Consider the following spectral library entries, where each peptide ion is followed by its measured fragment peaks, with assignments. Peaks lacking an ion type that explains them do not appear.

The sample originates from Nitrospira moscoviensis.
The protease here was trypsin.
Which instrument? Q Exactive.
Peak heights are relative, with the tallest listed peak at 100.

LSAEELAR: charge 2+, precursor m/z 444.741
84.045|1 (imm E-H2O)
86.097|100 (imm L/I)
102.055|2 (imm E)
112.087|1 (imm R-NH3)
131.081|4 (int. SA-CO)
158.092|1 (y1-NH3)
159.076|4 (int. SA)
173.092|4 (int. AE-CO)
173.128|21 (a2)
175.118|13 (y1)
183.112|9 (b2-H2O)
201.086|4 (int. AE)
201.123|10 (b2)
229.128|2 (y2-NH3)
246.155|5 (y2)
254.148|4 (b3-H2O)
259.092|2 (int. EE)
330.128|2 (int. AEE)
342.211|2 (y3-NH3)
359.238|8 (y3)
417.159|2 (int. SAEE)
470.270|1 (y4-H2O)
488.281|13 (y4)
599.309|1 (y5-H2O)
617.323|8 (y5)
688.359|24 (y6)
775.389|18 (y7)
Conf.: 99%